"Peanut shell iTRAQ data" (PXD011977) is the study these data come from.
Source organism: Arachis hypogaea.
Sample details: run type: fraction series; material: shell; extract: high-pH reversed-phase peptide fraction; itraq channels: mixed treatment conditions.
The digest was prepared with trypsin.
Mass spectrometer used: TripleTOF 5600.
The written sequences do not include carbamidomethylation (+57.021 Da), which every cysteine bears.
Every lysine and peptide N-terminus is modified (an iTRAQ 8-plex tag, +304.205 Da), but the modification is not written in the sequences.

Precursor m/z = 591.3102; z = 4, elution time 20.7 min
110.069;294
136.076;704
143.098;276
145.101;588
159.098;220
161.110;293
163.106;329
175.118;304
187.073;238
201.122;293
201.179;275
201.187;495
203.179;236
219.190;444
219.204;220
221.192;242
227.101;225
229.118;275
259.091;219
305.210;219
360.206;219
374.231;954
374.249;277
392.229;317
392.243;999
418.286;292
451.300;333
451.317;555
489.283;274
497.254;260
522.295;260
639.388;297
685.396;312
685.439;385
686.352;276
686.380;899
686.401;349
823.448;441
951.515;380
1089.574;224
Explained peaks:
- y(1)+, 175.12
- y(6)+, 686.38
- y(7)+, 823.45
- y(8)+, 951.52
- b(1)+, 392.24
- b(2)+, 489.28
- b(4)+, 685.44
- PPVID internal, 522.30
- Imm-H, 110.07
- whole tag, 305.21
Rank 1: SPPVIDAADLQQHPEATLR (confidence 0.90)
Mods: only the fixed ones
Source protein: FAM86 N-terminal domain-containing protein (Ahy_B06g081092, A0A444YK47)
Location: 539-557
Species: Arachis hypogaea
Precursor neutral mass: 2361.212 Da
Order taken from the database: P3-V4, I5-Q11, P14-L18